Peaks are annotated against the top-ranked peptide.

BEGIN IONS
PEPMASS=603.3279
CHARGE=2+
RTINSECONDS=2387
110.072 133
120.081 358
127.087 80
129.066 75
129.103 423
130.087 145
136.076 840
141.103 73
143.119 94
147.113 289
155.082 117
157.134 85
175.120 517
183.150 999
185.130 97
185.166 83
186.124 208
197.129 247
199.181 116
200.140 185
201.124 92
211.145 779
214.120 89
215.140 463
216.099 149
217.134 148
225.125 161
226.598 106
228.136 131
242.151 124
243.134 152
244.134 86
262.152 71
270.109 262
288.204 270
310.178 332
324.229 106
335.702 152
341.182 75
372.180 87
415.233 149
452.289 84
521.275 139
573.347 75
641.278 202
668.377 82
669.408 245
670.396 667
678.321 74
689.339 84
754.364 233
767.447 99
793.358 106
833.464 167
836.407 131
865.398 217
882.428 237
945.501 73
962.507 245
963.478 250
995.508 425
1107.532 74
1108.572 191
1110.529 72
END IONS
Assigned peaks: {"a2": 183.150, "immonium Y": 136.076, "b2": 211.145, "y8": 995.508, "y1-H2O": 129.103, "y2": 310.178, "y1": 147.113, "y7": 882.428, "y6": 754.364, "y7-NH3": 865.398, "y5": 641.278, "y1-NH3": 130.087, "b3": 324.229, "b4": 452.289}
Plausible peptides:
  PLIQLSEDYK 99%
Theoretical neutral mass: 1204.6340 Da | Cleavages seen: 6 of 9 | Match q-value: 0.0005 | Protein: NAD(P)H-quinone oxidoreductase chain 4, chloroplastic (ndhD, P26288) | Position in protein: 60-69 | Observed mass: 1204.641 Da | Cleavage: one end was not made by the enzyme | Stretches of unproven order: P1-L2, S6-D8

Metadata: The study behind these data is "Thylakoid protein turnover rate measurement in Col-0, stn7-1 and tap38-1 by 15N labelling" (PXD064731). Organism: Arabidopsis thaliana. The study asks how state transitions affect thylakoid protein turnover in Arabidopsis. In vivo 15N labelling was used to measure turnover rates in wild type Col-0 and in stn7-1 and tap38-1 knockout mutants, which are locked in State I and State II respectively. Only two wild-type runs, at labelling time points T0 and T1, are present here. Conditions of this sample: strain: Col-0; genotype: wild type; treatment: 15N metabolic labelling. The protease here was trypsin. Mass spectrometer Orbitrap Exploris 240, fragmentation HCD.